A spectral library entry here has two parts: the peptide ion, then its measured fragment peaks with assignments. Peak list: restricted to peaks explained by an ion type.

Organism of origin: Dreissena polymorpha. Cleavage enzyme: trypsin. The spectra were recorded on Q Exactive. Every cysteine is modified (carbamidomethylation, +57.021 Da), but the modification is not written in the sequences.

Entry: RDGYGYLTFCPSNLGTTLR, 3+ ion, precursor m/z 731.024
175.12 21 y1
187.14 4 internal LT-CO
197.13 4 internal LT-H2O
200.14 3 internal NL-CO
215.14 7 internal LT
228.13 3 internal NL
288.20 3 y2
299.14 4 internal PSN
454.72 9 b8-H2O 2+
463.72 3 b8 2+
464.22 3 b8 2+ isotope
479.77 7 y9 2+
547.32 27 y5
549.24 15 b5
660.41 8 y6
684.31 9 a6
712.30 28 b6
774.46 13 y7
797.39 15 a7
825.39 20 b7
861.48 17 y8
898.44 9 a8
908.42 35 b8-H2O
926.43 25 b8
940.52 7 y9-H2O
941.51 12 y9-NH3
958.53 100 y9
1045.51 20 a9
1073.50 18 b9
1118.56 24 y10
1205.55 9 a10
1233.54 8 b10
1265.62 7 y11
Match confidence: very high

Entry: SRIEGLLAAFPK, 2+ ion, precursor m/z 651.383
102.06 11 immonium E
120.08 89 immonium F
129.10 80 y1-H2O
130.09 27 y1-NH3
147.11 55 y1
226.16 22 y2-H2O
244.17 100 y2
420.75 6 b8 2+
486.27 7 b4
656.37 9 b6
769.46 10 b7
840.50 19 b8
883.54 17 a9
911.53 47 b9
1030.61 53 a10
1058.60 54 b10
Match confidence: very high

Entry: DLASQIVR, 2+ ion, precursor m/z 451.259
72.08 16 immonium V
84.05 1 immonium Q-NH3
86.10 48 immonium L/I
88.04 4 a1
101.07 5 immonium Q
112.09 1 immonium R-NH3
131.08 2 internal AS-CO
158.09 4 y1-NH3
159.08 2 internal AS
175.12 23 y1
185.17 8 internal IV-CO
201.12 100 a2
213.16 4 internal IV
216.10 4 internal SQ
229.12 26 b2
242.15 1 internal QI
257.16 4 y2-NH3
269.12 2 internal ASQ-H2O
274.19 5 y2
287.13 3 internal ASQ
300.16 2 b3
329.18 1 internal SQI
387.27 6 y3
498.30 1 y4-NH3
515.33 7 y4
602.36 27 y5
655.38 2 y6-H2O
673.40 45 y6
Match confidence: very high

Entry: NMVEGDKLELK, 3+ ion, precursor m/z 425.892
102.06 15 immonium E
104.05 22 immonium M
129.10 100 y1-H2O
130.09 46 y1-NH3
147.11 60 y1
218.10 32 a2
229.06 12 b2-NH3
242.19 11 y2-H2O
246.09 7 b2
260.20 51 y2
371.23 19 y3-H2O
389.24 11 y3
401.74 19 y7 2+
457.25 39 y8-H2O 2+
466.26 18 y8 2+
502.32 20 y4
515.79 20 y9 2+
630.42 8 y5
802.47 26 y7
913.49 7 y8-H2O
931.51 15 y8
Match confidence: very high